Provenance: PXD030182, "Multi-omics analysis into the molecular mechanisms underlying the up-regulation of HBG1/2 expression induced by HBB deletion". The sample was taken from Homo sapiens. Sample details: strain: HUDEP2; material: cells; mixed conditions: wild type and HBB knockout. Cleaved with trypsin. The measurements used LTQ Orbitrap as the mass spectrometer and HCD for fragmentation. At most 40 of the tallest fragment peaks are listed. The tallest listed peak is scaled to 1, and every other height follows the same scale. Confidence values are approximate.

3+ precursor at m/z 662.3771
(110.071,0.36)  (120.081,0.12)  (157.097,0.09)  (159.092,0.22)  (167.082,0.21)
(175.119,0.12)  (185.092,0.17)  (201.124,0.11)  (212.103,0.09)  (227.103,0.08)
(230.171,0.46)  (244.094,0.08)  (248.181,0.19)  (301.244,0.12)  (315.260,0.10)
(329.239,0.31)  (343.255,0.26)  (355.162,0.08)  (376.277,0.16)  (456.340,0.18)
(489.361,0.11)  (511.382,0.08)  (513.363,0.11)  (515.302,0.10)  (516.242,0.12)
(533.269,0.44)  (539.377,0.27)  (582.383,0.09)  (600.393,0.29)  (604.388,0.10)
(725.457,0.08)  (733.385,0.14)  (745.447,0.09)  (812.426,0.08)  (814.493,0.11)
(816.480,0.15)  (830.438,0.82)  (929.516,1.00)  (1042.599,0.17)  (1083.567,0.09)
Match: [+229.1629]-LIGSVDDLLPSLPSSSR, almost certain
Modified residues: a TMT 6/10/11-plex tag on the N-terminus
Molecular formula: C84[13C]4H150N21[15N]O29
Calculated monoisotopic mass: 1984.1044 Da
Mass error: +2.6 ppm
Matched intensity: 63%
Backbone bonds with an ion: 11 of 16
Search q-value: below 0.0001
Protein's organism: Homo sapiens
Peak annotations: 157.097 = int. PS-CO, 167.082 = int. PS-H2O, 175.119 = y1, 185.092 = int. PS, 201.124 = int. SL, 230.171 = cleaved tag, 315.260 = a1, 343.255 = b1, 456.340 = b2, 513.363 = b3, 516.242 = y5-NH3, 533.269 = y5, 582.383 = b4-H2O, 600.393 = b4, 733.385 = y7, 812.426 = y8-H2O, 814.493 = b6, 830.438 = y8, 929.516 = b7, 1042.599 = b8